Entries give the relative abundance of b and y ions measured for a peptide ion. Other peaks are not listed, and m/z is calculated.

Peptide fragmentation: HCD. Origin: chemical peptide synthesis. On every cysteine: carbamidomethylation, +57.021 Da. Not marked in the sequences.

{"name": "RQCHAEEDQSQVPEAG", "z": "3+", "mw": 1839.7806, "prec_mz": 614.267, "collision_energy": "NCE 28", "peak_mz": [147.076,276.119,285.167,373.172,391.672,445.198,456.193,472.240,513.707,577.736,582.257,621.252,653.294,685.281,734.815,782.336,783.342,847.863,911.379,1026.406,1154.464,1241.496,1369.555,1468.623], "intensity": [106,36,12,800,16,21,21,36,108,270,38,278,51,999,575,46,24,45,43,72,29,29,20,9], "ann": ["y2","y3","b2","y4","b6^2+","b3","b7^2+","y5","b8^2+","b9^2+","b4","b10^2+","b5","b11^2+","b12^2+","b6","b13^2+","b14^2+","b7","b8","b9","b10","b11","b12"]}

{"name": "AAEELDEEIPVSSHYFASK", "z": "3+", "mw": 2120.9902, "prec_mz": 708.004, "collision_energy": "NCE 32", "peak_mz": [143.081,147.113,234.145,272.124,305.182,308.160,376.690,401.167,452.250,463.722,513.256,514.251,561.783,615.314,618.325,629.278,682.846,747.367,752.373,758.320,804.881,839.405,861.423,887.363,925.944,926.437,1025.505,1122.558,1235.642,1364.684], "intensity": [381,58,65,187,51,13,14,151,67,40,23,36,625,96,100,18,18,30,70,12,43,71,36,27,18,242,79,999,45,24], "ann": ["b2","y1","y2","b3","y3","y5^2+","y6^2+","b4","y4","y8^2+","y9^2+","b5","y10^2+","y5","y11^2+","b6","y12^2+","y13^2+","y6","b7","y14^2+","y7","y15^2+","b8","y16^2+","y8","y9","y10","y11","y12"]}

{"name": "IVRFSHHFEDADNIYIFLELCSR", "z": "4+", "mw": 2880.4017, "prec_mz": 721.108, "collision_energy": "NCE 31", "peak_mz": [175.119,213.160,262.151,385.202,422.182,439.243,462.734,523.580,535.266,561.274,615.629,634.812,657.350,664.308,670.331,727.844,740.420,771.885,777.392,784.866,841.408,922.939,923.446,924.461,979.481,1037.545,1200.608], "intensity": [115,40,73,48,211,43,31,45,303,41,34,76,52,465,53,183,52,52,365,999,903,432,548,626,177,189,65], "ann": ["y1","b2","y2","b9^3+","y3","b7^2+","y7^2+","b13^3+","y4","b14^3+","b15^3+","b10^2+","y10^2+","y5","b11^2+","b12^2+","b6","y12^2+","y6","b13^2+","b14^2+","b15^2+","y22^3+","y7","b16^2+","y8","y9"]}

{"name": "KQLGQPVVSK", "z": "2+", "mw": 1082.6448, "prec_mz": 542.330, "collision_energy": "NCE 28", "peak_mz": [147.113,234.145,257.161,326.692,333.213,370.245,376.227,425.761,427.266,432.282,469.277,478.282,529.334,555.325,652.378,657.393,714.414,751.446,827.499,850.515,937.547,955.557], "intensity": [160,618,120,55,256,150,50,20,32,23,216,79,563,245,19,36,475,249,999,451,199,643], "ann": ["y1","y2","b2","b6^2+","y3","b3","b7^2+","b8^2+","b4","y4","b9^2+","y9^2+","y5","b5","b6","y6","y7","b7","y8","b8","b9","y9"]}

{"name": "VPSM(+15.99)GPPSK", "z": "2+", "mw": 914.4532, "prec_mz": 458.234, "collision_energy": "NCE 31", "peak_mz": [147.113,197.128,234.145,284.160,316.657,331.198,360.173,408.700,428.250,431.196,485.272,488.217,585.270,632.307,719.339,769.355,816.392], "intensity": [31,46,18,7,3,19,14,999,39,6,84,14,10,51,238,8,182], "ann": ["y1","b2","y2","b3","y6^2+","y3","y7^2+","y8^2+","y4","b4","y5","b5","b6","y6","y7","b8","y8"]}

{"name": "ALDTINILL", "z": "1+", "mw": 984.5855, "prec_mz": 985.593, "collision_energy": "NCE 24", "peak_mz": [185.128,245.186,300.155,358.270,401.203,472.313,514.287,585.397,628.330,686.445,741.414,801.472,854.498], "intensity": [4,13,8,3,91,61,138,16,326,10,999,9,419], "ann": ["b2","y2","b3","y3","b4","y4","b5","y5","b6","y6","b7","y7","b8"]}

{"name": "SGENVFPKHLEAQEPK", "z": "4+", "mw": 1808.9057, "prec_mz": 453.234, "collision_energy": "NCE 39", "peak_mz": [145.061,147.113,187.108,244.166,274.103,388.146,392.884,407.719,441.907,476.248,487.215,501.267,540.296,555.291,572.304,588.822,655.330,662.356,701.346,711.891,768.912,814.430,833.433,951.489,1079.584,1176.637], "intensity": [178,233,8,999,100,152,6,8,7,259,94,45,69,14,158,184,8,74,176,7,6,181,6,192,29,28], "ann": ["b2","y1","y3^2+","y2","b3","b4","y10^3+","y7^2+","y11^3+","y8^2+","b5","y4","y9^2+","b10^2+","y5","y10^2+","b12^2+","y11^2+","y6","y12^2+","y13^2+","y7","y14^2+","y8","y9","y10"]}

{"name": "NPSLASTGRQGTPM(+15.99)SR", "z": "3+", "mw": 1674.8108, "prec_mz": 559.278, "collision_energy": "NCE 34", "peak_mz": [175.119,212.103,253.623,262.151,299.135,412.219,503.248,506.239,553.772,570.288,597.288,632.807,664.308,689.349,728.357,732.865,781.391,792.367], "intensity": [57,165,22,23,27,20,174,118,195,16,675,999,23,510,25,609,76,19], "ann": ["y1","b2","y4^2+","y2","b3","b4","y9^2+","y4","y10^2+","b6","y11^2+","y12^2+","y6","y13^2+","b8","y14^2+","y15^2+","y7"]}

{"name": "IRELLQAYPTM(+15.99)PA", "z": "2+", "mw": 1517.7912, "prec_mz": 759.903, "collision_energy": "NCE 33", "peak_mz": [187.108,270.192,334.143,377.235,399.235,412.753,435.191,494.285,512.319,532.244,542.811,593.335,625.403,666.853,695.307,715.379,753.462,824.499,987.562,1084.615,1185.663,1332.698], "intensity": [999,14,158,32,15,70,12,28,27,214,5,5,60,5,32,2,100,256,614,6,88,137], "ann": ["y2","b2","y3","b6^2+","b3","b7^2+","y4","b8^2+","b4","y5","b9^2+","b10^2+","b5","b11^2+","y6","b12^2+","b6","b7","b8","b9","b10","b11"]}